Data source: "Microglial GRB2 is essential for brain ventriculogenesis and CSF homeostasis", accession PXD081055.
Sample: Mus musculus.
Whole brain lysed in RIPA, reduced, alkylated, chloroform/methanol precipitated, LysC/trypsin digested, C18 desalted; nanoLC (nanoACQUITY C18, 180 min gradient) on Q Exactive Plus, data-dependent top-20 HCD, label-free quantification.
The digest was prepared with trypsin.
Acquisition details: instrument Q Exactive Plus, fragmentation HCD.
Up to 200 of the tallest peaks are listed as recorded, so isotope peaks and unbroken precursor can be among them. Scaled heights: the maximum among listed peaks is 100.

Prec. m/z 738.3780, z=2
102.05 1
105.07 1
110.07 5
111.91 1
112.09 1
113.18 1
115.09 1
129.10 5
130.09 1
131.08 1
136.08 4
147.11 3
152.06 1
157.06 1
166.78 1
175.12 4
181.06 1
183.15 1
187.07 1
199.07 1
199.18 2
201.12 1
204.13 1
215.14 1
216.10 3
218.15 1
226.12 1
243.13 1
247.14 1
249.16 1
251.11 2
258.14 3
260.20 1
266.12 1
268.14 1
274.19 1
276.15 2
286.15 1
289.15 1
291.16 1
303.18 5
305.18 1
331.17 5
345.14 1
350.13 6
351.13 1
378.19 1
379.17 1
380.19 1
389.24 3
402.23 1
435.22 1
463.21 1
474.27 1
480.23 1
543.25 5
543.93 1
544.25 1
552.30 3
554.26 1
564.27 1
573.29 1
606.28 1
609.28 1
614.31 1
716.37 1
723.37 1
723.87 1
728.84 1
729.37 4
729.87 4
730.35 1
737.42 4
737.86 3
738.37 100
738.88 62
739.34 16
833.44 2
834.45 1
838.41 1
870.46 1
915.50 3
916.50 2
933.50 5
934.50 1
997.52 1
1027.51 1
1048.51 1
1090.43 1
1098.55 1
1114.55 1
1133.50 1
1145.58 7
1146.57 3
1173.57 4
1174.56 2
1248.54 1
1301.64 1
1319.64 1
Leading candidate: SSRPDTLLSSEQR
Match confidence: very strong, 99%
Elemental formula: C59H102N20O24 | Monoisotopic mass: 1474.7376 Da | Precursor mass error: +2.6 ppm | Share of listed intensity explained: 48% | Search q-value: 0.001 | From protein: Microtubule-associated protein 1A (Map1a, Q9QYR6) | Residues: 2378-2390
Peak annotations: 738.37: parent(2+), 1145.58: y10, 543.25: b5, 303.18: y2, 933.50: y8, 331.17: b3, 1173.57: b11, 175.12: y1, 729.37: parent-H2O(2+), 729.87: parent-H2O(2+) M+1, 915.50: y8-H2O, 916.50: y8-H2O M+1, 606.28: y5, 286.15: y2-NH3, 544.25: b5 M+1, 934.50: y8 M+1, 870.46: b8, 1027.51: b10-NH3, 112.09: R-NH3 immonium, 1301.64: b12, 345.14: internal SEQ, 1048.51: y9, 573.29: y10(2+), 157.06: b2-H2O, 102.05: E immonium